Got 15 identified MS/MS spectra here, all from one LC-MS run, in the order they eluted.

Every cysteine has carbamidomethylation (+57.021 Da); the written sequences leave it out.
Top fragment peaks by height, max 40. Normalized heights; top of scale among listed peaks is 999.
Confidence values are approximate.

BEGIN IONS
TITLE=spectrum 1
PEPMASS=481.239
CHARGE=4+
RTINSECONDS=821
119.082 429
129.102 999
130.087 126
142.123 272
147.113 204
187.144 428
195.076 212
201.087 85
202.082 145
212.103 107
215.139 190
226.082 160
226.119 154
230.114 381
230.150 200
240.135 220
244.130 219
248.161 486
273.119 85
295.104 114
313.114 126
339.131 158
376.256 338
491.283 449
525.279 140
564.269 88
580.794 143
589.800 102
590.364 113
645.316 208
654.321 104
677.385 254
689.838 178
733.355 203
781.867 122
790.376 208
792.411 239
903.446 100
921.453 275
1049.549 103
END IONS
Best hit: ITQNSAEEKEDSVDKTK
Estimated probability: 0.99
Theoretical neutral mass: 1920.9276 Da
Share of listed intensity explained: 77%
Neutral mass: 1920.927 Da
Order taken from the database: I1-T2, S12-V13
Annotated peaks: [(129.102, "y1-H2O"), (248.161, "y2"), (491.283, "y4"), (187.144, "a2"), (230.114, "int. TQ"), (376.256, "y3"), (921.453, "y8"), (677.385, "y6"), (792.411, "y7"), (244.130, "int. DK"), (790.376, "y14²⁺"), (645.316, "y11-H2O²⁺"), (147.113, "y1"), (733.355, "y13²⁺"), (230.150, "y2-H2O"), (215.139, "b2"), (689.838, "y12²⁺"), (202.082, "int. NS"), (580.794, "y10-H2O²⁺"), (525.279, "y9²⁺"), (130.087, "y1-NH3"), (781.867, "y14-NH3²⁺"), (212.103, "int. TQ-H2O"), (654.321, "y11²⁺"), (1049.549, "y9"), (589.800, "y10²⁺"), (903.446, "y8-H2O"), (201.087, "int. AE"), (273.119, "int. NSA")]

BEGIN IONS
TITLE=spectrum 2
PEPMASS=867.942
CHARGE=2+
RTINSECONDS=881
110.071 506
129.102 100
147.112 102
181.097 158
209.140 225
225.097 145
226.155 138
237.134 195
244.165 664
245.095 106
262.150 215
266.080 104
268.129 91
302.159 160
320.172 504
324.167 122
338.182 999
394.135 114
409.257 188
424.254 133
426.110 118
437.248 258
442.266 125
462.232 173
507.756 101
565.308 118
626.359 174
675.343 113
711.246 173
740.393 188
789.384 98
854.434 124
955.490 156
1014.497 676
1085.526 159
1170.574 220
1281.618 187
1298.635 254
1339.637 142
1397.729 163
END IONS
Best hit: LSHVQSQTNGGPSPTPK
Estimated probability: 0.99
Theoretical neutral mass: 1733.8697 Da
Share of listed intensity explained: 67%
Neutral mass: 1733.869 Da
Order taken from the database: L1-H3, S6-Q7, P12-S13, P14-T15
Annotated peaks: [(338.182, "b3"), (244.165, "y2"), (110.071, "H immonium"), (320.172, "b3-H2O"), (437.248, "b4"), (1298.635, "y13"), (209.140, "int. HV-CO"), (1170.574, "y12"), (237.134, "int. HV"), (740.393, "y8"), (409.257, "a4"), (1281.618, "y13-NH3"), (626.359, "y6"), (955.490, "y10"), (225.097, "int. SH"), (226.155, "y2-H2O"), (424.254, "y4-H2O"), (442.266, "y4"), (854.434, "y9"), (324.167, "int. SHV"), (565.308, "b5"), (147.112, "y1"), (129.102, "y1-H2O")]

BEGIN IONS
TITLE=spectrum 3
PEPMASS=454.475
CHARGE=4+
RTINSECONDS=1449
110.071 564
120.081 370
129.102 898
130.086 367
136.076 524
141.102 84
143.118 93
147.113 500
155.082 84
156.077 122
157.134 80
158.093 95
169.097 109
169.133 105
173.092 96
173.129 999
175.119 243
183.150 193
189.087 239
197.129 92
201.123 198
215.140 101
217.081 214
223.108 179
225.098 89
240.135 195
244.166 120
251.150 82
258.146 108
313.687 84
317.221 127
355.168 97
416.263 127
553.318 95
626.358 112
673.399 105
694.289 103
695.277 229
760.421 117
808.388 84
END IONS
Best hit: SLSEEKEDHSDGLAGLK
Estimated probability: 0.90
Theoretical neutral mass: 1813.8694 Da
Share of listed intensity explained: 45%
Neutral mass: 1813.871 Da
Order taken from the database: S1-L2, S3-H9, S10-A14, G15-L16
Annotated peaks: [(173.129, "a2"), (129.102, "y1-H2O"), (110.071, "H immonium"), (147.113, "y1"), (130.086, "y1-NH3"), (201.123, "b2"), (317.221, "y3"), (760.421, "y8")]

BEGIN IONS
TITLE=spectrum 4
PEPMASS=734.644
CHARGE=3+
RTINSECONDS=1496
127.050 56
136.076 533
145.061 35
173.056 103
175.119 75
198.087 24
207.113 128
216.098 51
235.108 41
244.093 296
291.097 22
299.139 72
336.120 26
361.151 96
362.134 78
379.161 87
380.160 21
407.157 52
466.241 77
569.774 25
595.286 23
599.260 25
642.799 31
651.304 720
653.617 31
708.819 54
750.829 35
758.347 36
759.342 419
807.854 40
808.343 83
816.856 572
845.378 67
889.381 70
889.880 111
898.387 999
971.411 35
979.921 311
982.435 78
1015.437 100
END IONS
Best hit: GDAYYDTDYRHSYEYQR
Estimated probability: 0.99
Theoretical neutral mass: 2200.9086 Da
Share of listed intensity explained: 92%
Neutral mass: 2200.910 Da
Order taken from the database: G1-D2, Y15-Q16
Annotated peaks: [(898.387, "y13²⁺"), (651.304, "y9²⁺"), (816.856, "y12²⁺"), (136.076, "Y immonium"), (759.342, "y11²⁺"), (979.921, "y14²⁺"), (244.093, "b3"), (207.113, "int. AY-CO"), (889.880, "y13-NH3²⁺"), (173.056, "b2"), (1015.437, "y15²⁺"), (379.161, "a4"), (808.343, "y12-NH3²⁺"), (982.435, "y7"), (466.241, "y3"), (175.119, "y1"), (889.381, "y13-H2O²⁺"), (845.378, "y6"), (708.819, "y10²⁺"), (407.157, "b4"), (216.098, "a3"), (235.108, "int. AY"), (807.854, "y12-H2O²⁺"), (758.347, "y5"), (145.061, "a2"), (971.411, "y14-NH3²⁺"), (750.829, "y11-NH3²⁺"), (653.617, "y14³⁺"), (569.774, "y8²⁺"), (595.286, "y4")]

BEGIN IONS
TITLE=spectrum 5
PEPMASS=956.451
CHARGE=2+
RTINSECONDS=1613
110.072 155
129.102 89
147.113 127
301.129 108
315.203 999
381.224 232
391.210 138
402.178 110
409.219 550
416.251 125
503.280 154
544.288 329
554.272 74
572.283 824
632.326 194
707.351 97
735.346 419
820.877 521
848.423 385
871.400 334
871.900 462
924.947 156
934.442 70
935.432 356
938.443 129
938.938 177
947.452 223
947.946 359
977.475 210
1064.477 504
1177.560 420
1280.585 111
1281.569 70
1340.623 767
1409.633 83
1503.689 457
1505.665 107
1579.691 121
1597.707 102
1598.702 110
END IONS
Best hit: GITHYYIESTDESTPAK
Estimated probability: 0.99
Theoretical neutral mass: 1910.8898 Da
Share of listed intensity explained: 94%
Neutral mass: 1910.887 Da
Order taken from the database: G1-I2, S9-D11, P15-A16
Annotated peaks: [(315.203, "y3"), (572.283, "b5"), (1340.623, "y12"), (409.219, "b4"), (820.877, "y14²⁺"), (1064.477, "y10"), (871.900, "y15²⁺ 13C"), (1503.689, "y13"), (1177.560, "y11"), (735.346, "b6"), (848.423, "b7"), (947.946, "precursor-NH3²⁺"), (935.432, "y9"), (871.400, "y15²⁺"), (544.288, "a5"), (381.224, "a4"), (947.452, "precursor-H2O²⁺"), (977.475, "b8"), (632.326, "y6"), (110.072, "H immonium"), (503.280, "y5"), (391.210, "b4-H2O"), (147.113, "y1"), (416.251, "y4"), (1579.691, "b14-H2O"), (1280.585, "b11"), (402.178, "int. THY"), (1598.702, "b14 13C"), (301.129, "int. HY"), (1597.707, "b14"), (707.351, "a6"), (129.102, "y1-H2O"), (1409.633, "b12"), (554.272, "b5-H2O")]

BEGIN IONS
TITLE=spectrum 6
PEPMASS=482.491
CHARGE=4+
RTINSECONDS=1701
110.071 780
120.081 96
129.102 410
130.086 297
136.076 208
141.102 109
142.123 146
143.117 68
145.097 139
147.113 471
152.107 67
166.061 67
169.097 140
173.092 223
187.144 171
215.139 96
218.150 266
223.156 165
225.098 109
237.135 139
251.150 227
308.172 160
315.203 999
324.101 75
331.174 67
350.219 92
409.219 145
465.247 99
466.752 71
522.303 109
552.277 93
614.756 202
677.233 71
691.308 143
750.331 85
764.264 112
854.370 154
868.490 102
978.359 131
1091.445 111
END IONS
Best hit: LTAVHLVDSHYCTDPAK
Estimated probability: 0.90
Theoretical neutral mass: 1925.9305 Da
Share of listed intensity explained: 80%
Neutral mass: 1925.935 Da
Order taken from the database: L1-T2, A3-H5, L6-H10, C12-D14
Annotated peaks: [(315.203, "y3"), (110.071, "H immonium"), (147.113, "y1"), (129.102, "y1-H2O"), (130.086, "y1-NH3"), (218.150, "y2"), (251.150, "int. HL"), (173.092, "int. TA"), (136.076, "Y immonium"), (187.144, "a2"), (223.156, "int. HL-CO"), (308.172, "int. AVH"), (854.370, "y7"), (409.219, "int. TAVH"), (691.308, "y6"), (169.097, "int. PA"), (237.135, "int. VH"), (145.097, "int. TA-CO"), (225.098, "int. SH"), (522.303, "b5"), (141.102, "int. PA-CO"), (465.247, "int. HLVD"), (215.139, "b2"), (350.219, "int. VHL"), (324.101, "int. YC")]

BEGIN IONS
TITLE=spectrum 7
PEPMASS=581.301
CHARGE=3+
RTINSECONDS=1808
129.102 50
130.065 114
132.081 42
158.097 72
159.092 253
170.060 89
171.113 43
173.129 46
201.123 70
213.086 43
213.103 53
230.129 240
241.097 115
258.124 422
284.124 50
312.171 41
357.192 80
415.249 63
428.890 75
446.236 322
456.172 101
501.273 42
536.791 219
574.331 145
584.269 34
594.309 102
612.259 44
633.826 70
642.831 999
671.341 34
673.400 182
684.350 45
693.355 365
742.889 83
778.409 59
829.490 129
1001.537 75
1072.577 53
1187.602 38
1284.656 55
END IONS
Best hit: WAVTPDAGDGVVKPSSR
Estimated probability: 0.99
Theoretical neutral mass: 1740.8795 Da
Share of listed intensity explained: 85%
Neutral mass: 1740.881 Da
Order taken from the database: G8-D9, G10-V11, P14-R17
Annotated peaks: [(642.831, "y13²⁺"), (258.124, "b2"), (693.355, "y14²⁺"), (446.236, "y4"), (159.092, "W immonium"), (230.129, "a2"), (536.791, "y11²⁺"), (673.400, "y6"), (574.331, "y5"), (829.490, "y8"), (594.309, "y12²⁺"), (456.172, "int. PDAGD"), (742.889, "y15²⁺"), (357.192, "b3"), (1001.537, "y10"), (633.826, "y13-H2O²⁺"), (201.123, "int. VT"), (415.249, "y8²⁺"), (778.409, "y16²⁺"), (1284.656, "y13"), (1072.577, "y11"), (284.124, "int. PDA"), (173.129, "int. VT-CO"), (684.350, "y14-H2O²⁺"), (171.113, "int. AV"), (213.086, "int. PD"), (501.273, "y10²⁺"), (1187.602, "y12")]

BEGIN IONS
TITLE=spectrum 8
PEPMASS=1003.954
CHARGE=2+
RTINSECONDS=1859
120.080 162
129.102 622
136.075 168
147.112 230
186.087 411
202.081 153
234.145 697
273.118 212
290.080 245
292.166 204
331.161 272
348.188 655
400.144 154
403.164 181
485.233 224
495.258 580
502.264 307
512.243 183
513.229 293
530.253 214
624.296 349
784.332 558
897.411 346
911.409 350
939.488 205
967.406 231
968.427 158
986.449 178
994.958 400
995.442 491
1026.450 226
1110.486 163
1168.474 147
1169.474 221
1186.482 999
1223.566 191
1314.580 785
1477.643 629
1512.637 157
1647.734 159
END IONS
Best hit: ANSSGLYKCELCEFNSK
Estimated probability: 0.99
Theoretical neutral mass: 2005.8874 Da
Share of listed intensity explained: 87%
Neutral mass: 2005.893 Da
Order taken from the database: G5-L6
Annotated peaks: [(1186.482, "y9"), (1314.580, "y10"), (234.145, "y2"), (348.188, "y3"), (1477.643, "y11"), (129.102, "y1-H2O"), (495.258, "y4"), (784.332, "y6"), (995.442, "precursor-NH3²⁺"), (186.087, "b2"), (911.409, "y15²⁺"), (624.296, "y5"), (897.411, "y7"), (513.229, "b6-NH3"), (331.161, "y3-NH3"), (290.080, "int. CE"), (147.112, "y1"), (1026.450, "y8"), (530.253, "b6"), (273.118, "b3"), (292.166, "int. YK"), (1223.566, "b11"), (512.243, "b6-H2O"), (403.164, "int. CEL"), (136.075, "Y immonium"), (1110.486, "b10"), (120.080, "F immonium"), (1647.734, "y13"), (968.427, "y16²⁺"), (1512.637, "b13"), (400.144, "b5-NH3"), (202.081, "int. NS"), (1168.474, "y9-H2O")]

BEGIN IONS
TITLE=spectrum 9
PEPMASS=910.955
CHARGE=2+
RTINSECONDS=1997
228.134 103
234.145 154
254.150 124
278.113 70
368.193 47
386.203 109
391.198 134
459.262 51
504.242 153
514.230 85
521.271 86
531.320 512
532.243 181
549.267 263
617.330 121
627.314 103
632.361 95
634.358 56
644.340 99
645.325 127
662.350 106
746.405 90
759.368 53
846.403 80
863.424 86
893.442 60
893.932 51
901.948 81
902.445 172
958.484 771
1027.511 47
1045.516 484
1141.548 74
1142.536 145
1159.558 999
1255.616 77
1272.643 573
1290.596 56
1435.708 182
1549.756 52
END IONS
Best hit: GTLNYINSPDNTPSLSK
Estimated probability: 0.99
Theoretical neutral mass: 1819.8952 Da
Share of listed intensity explained: 84%
Neutral mass: 1819.895 Da
Order taken from the database: G1-L3, P9-D10, P13-L15, S16-K17
Annotated peaks: [(1159.558, "y11"), (958.484, "y9"), (1272.643, "y12"), (1045.516, "y10"), (549.267, "b5"), (1435.708, "y13"), (532.243, "b5-NH3"), (902.445, "precursor-NH3²⁺"), (234.145, "y2"), (1142.536, "y11-NH3"), (391.198, "int. LNY"), (645.325, "b6-NH3"), (254.150, "b3-H2O"), (386.203, "b4"), (662.350, "b6"), (228.134, "int. LN"), (644.340, "b6-H2O"), (632.361, "y6"), (746.405, "y7"), (863.424, "b8"), (521.271, "a5"), (901.948, "precursor-H2O²⁺"), (846.403, "b8-NH3"), (1255.616, "y12-NH3"), (1141.548, "y11-H2O"), (278.113, "int. NY"), (634.358, "a6"), (1290.596, "b12"), (759.368, "b7-NH3"), (1549.756, "y14"), (1027.511, "y10-H2O"), (368.193, "b4-H2O")]

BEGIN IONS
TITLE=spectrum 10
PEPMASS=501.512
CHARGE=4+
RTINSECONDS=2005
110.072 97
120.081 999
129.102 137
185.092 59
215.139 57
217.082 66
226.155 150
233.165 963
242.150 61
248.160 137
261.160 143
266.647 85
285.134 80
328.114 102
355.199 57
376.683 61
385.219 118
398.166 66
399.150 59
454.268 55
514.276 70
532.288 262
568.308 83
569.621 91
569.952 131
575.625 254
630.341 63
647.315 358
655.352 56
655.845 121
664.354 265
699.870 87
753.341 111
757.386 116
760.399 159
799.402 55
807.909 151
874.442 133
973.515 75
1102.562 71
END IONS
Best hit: FIQTDAPKEVNLDFHTK
Estimated probability: 0.99
Theoretical neutral mass: 2002.0160 Da
Share of listed intensity explained: 83%
Neutral mass: 2002.019 Da
Order taken from the database: F1-I2, P7-K8, T16-K17
Annotated peaks: [(120.081, "F immonium"), (233.165, "a2"), (647.315, "y5"), (664.354, "y11²⁺"), (532.288, "y4"), (760.399, "y6"), (807.909, "y14²⁺"), (226.155, "int. PK"), (261.160, "b2"), (129.102, "y1-H2O"), (248.160, "y2"), (874.442, "y7"), (655.845, "y11-NH3²⁺"), (385.219, "y3"), (757.386, "y13²⁺"), (110.072, "H immonium"), (699.870, "y12²⁺"), (266.647, "y4²⁺"), (568.308, "int. PKEVN"), (285.134, "int. FH"), (973.515, "y8"), (1102.562, "y9"), (514.276, "y4-H2O"), (217.082, "int. TD"), (242.150, "int. IQ"), (355.199, "int. PKE"), (655.352, "y11-H2O²⁺"), (799.402, "y14-NH3²⁺"), (454.268, "int. PKEV")]

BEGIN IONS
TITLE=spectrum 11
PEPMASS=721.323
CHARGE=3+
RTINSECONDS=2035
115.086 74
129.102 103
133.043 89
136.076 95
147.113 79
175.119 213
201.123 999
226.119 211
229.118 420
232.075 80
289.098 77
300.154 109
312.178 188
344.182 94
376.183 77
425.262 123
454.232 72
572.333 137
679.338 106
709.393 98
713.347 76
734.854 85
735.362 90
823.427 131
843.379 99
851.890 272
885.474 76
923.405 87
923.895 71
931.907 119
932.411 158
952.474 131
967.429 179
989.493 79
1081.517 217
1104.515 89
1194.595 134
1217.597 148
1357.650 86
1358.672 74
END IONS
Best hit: DIACGCQYLEENHFIHR
Estimated probability: 0.99
Theoretical neutral mass: 2160.9469 Da
Share of listed intensity explained: 77%
Neutral mass: 2160.947 Da
Order taken from the database: D1-I2, G5-Q7
Annotated peaks: [(201.123, "a2"), (229.118, "b2"), (851.890, "y13²⁺"), (1081.517, "y8"), (175.119, "y1"), (312.178, "y2"), (967.429, "y15²⁺"), (932.411, "y14²⁺ 13C"), (572.333, "y4"), (1194.595, "y9"), (952.474, "y7"), (823.427, "y6"), (425.262, "y3"), (931.907, "y14²⁺"), (300.154, "b3"), (679.338, "y10²⁺"), (843.379, "y13-NH3²⁺"), (709.393, "y5"), (136.076, "Y immonium"), (735.362, "y11-NH3²⁺ 13C"), (133.043, "C(cam) immonium"), (923.405, "y14-NH3²⁺"), (1357.650, "y10"), (734.854, "y11-NH3²⁺"), (232.075, "int. AC"), (289.098, "int. CQ")]

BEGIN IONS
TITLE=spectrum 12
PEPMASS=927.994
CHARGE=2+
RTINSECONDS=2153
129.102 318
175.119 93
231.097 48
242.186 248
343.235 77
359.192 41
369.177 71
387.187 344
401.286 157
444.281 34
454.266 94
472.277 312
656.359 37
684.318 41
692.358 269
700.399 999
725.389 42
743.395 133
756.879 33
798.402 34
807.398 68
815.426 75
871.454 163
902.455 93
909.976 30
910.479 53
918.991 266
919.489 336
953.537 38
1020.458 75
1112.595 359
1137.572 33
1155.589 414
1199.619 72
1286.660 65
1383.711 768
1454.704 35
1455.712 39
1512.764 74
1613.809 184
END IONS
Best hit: IKTEPSSPLSDPSDIIR
Estimated probability: 0.99
Theoretical neutral mass: 1853.9735 Da
Share of listed intensity explained: 87%
Neutral mass: 1853.973 Da
Order taken from the database: P8-L9, P12-D14
Annotated peaks: [(700.399, "y6"), (1383.711, "y13"), (1155.589, "b11"), (1112.595, "y10"), (919.489, "precursor-NH3²⁺"), (472.277, "b4"), (692.358, "y13²⁺"), (918.991, "precursor-H2O²⁺"), (242.186, "b2"), (1613.809, "y15"), (871.454, "y16²⁺"), (401.286, "y3"), (743.395, "b7"), (454.266, "b4-H2O"), (902.455, "y8"), (175.119, "y1"), (343.235, "b3"), (815.426, "y7"), (1512.764, "y14"), (1199.619, "y11"), (369.177, "int. PSSP"), (807.398, "y15²⁺"), (1286.660, "y12"), (231.097, "int. TE"), (725.389, "b7-H2O"), (359.192, "int. KTE"), (1455.712, "b14 13C"), (953.537, "b9"), (656.359, "b6"), (1454.704, "b14"), (798.402, "y7-NH3"), (444.281, "a4"), (756.879, "y14²⁺"), (1137.572, "b11-H2O")]

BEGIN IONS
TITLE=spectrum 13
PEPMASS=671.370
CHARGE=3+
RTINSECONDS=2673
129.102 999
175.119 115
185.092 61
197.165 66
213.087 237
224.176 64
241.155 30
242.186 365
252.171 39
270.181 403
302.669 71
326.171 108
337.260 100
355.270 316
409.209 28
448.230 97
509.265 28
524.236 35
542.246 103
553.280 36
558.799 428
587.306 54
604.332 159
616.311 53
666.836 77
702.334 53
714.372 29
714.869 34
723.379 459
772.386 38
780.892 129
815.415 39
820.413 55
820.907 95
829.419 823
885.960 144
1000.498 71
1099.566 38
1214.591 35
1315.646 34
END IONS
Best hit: IKIPDLTDVNAIDRWSR
Estimated probability: 0.99
Theoretical neutral mass: 2011.0851 Da
Share of listed intensity explained: 74%
Neutral mass: 2011.088 Da
Order taken from the database: I1-K2, N10-D13, W15-S16
Annotated peaks: [(829.419, "y14²⁺"), (723.379, "y12²⁺"), (558.799, "y9²⁺"), (242.186, "b2"), (355.270, "b3"), (213.087, "int. PD"), (604.332, "y4"), (885.960, "y15²⁺"), (780.892, "y13²⁺"), (175.119, "y1"), (326.171, "int. IPD"), (542.246, "int. PDLTD"), (337.260, "b3-H2O"), (448.230, "y3"), (820.907, "y14-NH3²⁺"), (666.836, "y11²⁺"), (1000.498, "y8-NH3"), (302.669, "y4²⁺"), (224.176, "b2-H2O"), (185.092, "int. PD-CO"), (820.413, "y14-H2O²⁺"), (587.306, "y4-NH3"), (616.311, "y10²⁺"), (702.334, "y5-NH3"), (815.415, "y6-NH3"), (1099.566, "y9-NH3"), (772.386, "y13-NH3²⁺"), (553.280, "y14³⁺"), (1214.591, "y10-NH3"), (714.869, "y12-NH3²⁺"), (1315.646, "y11-NH3"), (714.372, "y12-H2O²⁺"), (509.265, "y8²⁺")]

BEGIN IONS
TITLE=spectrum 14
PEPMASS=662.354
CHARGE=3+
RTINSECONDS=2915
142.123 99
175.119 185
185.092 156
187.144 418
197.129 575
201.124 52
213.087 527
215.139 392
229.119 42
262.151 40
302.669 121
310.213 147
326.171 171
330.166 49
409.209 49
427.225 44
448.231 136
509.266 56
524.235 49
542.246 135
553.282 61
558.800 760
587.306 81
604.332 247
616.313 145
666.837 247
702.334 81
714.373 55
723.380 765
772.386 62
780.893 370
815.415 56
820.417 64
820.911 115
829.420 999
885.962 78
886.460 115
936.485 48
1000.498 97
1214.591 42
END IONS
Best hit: ITIPDLTDVNAIDRWSR
Estimated probability: 0.99
Theoretical neutral mass: 1984.0378 Da
Share of listed intensity explained: 97%
Neutral mass: 1984.040 Da
Order taken from the database: N10-D13
Annotated peaks: [(829.420, "y14²⁺"), (723.380, "y12²⁺"), (558.800, "y9²⁺"), (197.129, "b2-H2O"), (213.087, "int. PD"), (187.144, "a2"), (215.139, "b2"), (780.893, "y13²⁺"), (666.837, "y11²⁺"), (604.332, "y4"), (175.119, "y1"), (326.171, "int. IPD"), (185.092, "int. PD-CO"), (310.213, "b3-H2O"), (616.313, "y10²⁺"), (448.231, "y3"), (542.246, "int. PDLTD"), (302.669, "y4²⁺"), (886.460, "y7-NH3"), (820.911, "y14-NH3²⁺"), (1000.498, "y8-NH3"), (702.334, "y5-NH3"), (587.306, "y4-NH3"), (885.962, "y15²⁺"), (820.417, "y14-H2O²⁺"), (772.386, "y13-NH3²⁺"), (553.282, "y14³⁺"), (509.266, "y8²⁺"), (815.415, "y6-NH3"), (714.373, "y12-H2O²⁺"), (201.124, "int. DL-CO"), (330.166, "int. DLT"), (936.485, "y16²⁺"), (1214.591, "y10-NH3"), (229.119, "int. DL"), (262.151, "y2")]

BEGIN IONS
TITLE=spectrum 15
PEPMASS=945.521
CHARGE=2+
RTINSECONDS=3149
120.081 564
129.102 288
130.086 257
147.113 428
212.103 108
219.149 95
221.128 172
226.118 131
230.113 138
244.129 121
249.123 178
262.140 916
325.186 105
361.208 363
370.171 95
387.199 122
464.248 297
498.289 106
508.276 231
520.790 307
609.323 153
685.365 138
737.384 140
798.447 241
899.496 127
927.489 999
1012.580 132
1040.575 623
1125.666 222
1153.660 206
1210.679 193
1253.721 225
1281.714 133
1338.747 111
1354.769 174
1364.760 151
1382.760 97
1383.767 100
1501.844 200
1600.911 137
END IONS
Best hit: TERINALELLGATFVDK
Estimated probability: 0.99
Theoretical neutral mass: 1889.0258 Da
Share of listed intensity explained: 91%
Neutral mass: 1889.027 Da
Order taken from the database: T1-R3, I4-A6
Annotated peaks: [(927.489, "b8"), (262.140, "y2"), (1040.575, "b9"), (120.081, "F immonium"), (147.113, "y1"), (361.208, "y3"), (520.790, "b9²⁺"), (464.248, "b8²⁺"), (129.102, "y1-H2O"), (130.086, "y1-NH3"), (798.447, "b7"), (508.276, "y4"), (1253.721, "a12"), (1125.666, "a10"), (1153.660, "b10"), (1210.679, "b11"), (249.123, "int. TF"), (1354.769, "a13"), (221.128, "int. TF-CO"), (609.323, "y5"), (1364.760, "b13-H2O"), (737.384, "y7"), (685.365, "b6"), (230.113, "int. GAT"), (1281.714, "b12"), (1012.580, "a9"), (899.496, "a8"), (387.199, "b3"), (244.129, "y2-H2O"), (212.103, "int. GAT-H2O"), (1383.767, "b13 13C"), (1382.760, "b13"), (370.171, "b3-NH3")]

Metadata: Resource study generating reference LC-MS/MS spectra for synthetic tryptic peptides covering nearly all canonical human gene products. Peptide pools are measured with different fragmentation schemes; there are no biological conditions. The sample: run type: standard. Dissociation method: HCD. Material: synthetic peptides.